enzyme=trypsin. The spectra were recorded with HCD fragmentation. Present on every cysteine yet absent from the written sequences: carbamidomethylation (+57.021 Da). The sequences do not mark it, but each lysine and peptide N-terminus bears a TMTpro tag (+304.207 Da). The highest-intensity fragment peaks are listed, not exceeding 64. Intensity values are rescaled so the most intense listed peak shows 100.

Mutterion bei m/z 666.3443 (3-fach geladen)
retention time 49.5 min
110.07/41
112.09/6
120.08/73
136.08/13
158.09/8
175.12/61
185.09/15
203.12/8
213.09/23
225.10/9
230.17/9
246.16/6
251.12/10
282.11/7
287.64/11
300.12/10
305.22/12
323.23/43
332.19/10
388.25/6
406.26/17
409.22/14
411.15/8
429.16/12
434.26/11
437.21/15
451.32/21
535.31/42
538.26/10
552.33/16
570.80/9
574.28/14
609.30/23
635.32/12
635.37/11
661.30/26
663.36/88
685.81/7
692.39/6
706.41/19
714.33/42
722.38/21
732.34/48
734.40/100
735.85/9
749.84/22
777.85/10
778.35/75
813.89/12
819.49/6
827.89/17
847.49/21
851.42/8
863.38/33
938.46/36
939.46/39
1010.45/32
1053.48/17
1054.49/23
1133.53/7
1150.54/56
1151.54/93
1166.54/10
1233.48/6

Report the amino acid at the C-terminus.
R = arginine.

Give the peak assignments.
112.09	imm(R-NH3)
136.08	imm(Y)
158.09	y1-NH3
175.12	y1
246.16	y2
282.11	internal PDS-H2O
300.12	internal PDS
305.22	whole tag
406.26	b1
409.22	y3
429.16	internal PDSE
535.31	b2
538.26	y4
609.30	y5
635.37	a3
663.36	b3
706.41	a4
722.38	y6
734.40	b4
819.49	a5
847.49	b5
851.42	y7
938.46	y8
939.46	y8 13C
1053.48	y9
1054.49	y9 13C
1150.54	y10

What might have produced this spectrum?
TEQALPDSELAEYAR
Assignment confidence: 99%